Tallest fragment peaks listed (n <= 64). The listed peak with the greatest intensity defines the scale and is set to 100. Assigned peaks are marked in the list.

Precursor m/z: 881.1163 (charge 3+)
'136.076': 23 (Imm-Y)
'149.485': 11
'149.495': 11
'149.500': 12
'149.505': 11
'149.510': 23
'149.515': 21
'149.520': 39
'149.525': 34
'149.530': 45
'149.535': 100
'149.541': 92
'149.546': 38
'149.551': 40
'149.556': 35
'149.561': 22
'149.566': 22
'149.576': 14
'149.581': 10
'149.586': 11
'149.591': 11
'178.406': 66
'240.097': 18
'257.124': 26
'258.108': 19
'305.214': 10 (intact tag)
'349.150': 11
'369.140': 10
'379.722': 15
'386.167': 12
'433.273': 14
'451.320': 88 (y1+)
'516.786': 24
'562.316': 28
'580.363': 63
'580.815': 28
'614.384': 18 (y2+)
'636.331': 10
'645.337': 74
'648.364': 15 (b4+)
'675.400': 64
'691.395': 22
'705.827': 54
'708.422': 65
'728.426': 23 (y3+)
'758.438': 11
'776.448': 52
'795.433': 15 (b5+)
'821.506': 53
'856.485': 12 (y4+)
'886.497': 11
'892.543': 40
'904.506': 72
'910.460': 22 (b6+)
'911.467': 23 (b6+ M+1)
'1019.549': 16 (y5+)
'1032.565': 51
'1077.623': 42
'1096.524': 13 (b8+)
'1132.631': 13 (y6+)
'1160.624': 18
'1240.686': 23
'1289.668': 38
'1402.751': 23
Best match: [TMTpro]-GQGTFDGEENAVLYQNYK[TMTpro] 0.90
Modified residues: a TMTpro tag on the N-terminus and a TMTpro tag on K18 | Calculated mass: 2640.3317 Da | Matched intensity: 15% | Backbone bonds with an ion: 10 of 17 | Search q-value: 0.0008 | Protein match: Rho guanine nucleotide exchange factor 26 (ARHGEF26, Q96DR7) | Residues: 367-384 | Taxon: Homo sapiens | Stretches of unproven order: G1-T4, G7-E8, E9-V12
Probably co-isolated: [TMTpro]-QELTQQQELYGQALQEK[TMTpro] [z=3] - 562.32 (b2+); 580.36 (y2+); 675.40 (b3+); 708.42 (y3+); 776.45 (b4+); 821.51 (y4+); 892.54 (y5+); 904.51 (b5+); 1032.57 (b6+); 1077.62 (y7+); 1160.62 (b7+); 1240.69 (y8+); 1289.67 (b8+); 1402.75 (b9+)

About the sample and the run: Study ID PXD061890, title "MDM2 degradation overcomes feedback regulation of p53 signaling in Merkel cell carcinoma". Sample source (organism): Homo sapiens. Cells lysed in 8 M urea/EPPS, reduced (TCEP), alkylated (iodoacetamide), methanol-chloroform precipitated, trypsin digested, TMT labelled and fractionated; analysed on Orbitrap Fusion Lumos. Enzyme used for proteolysis: trypsin. Instrument: Orbitrap Fusion Lumos, HCD.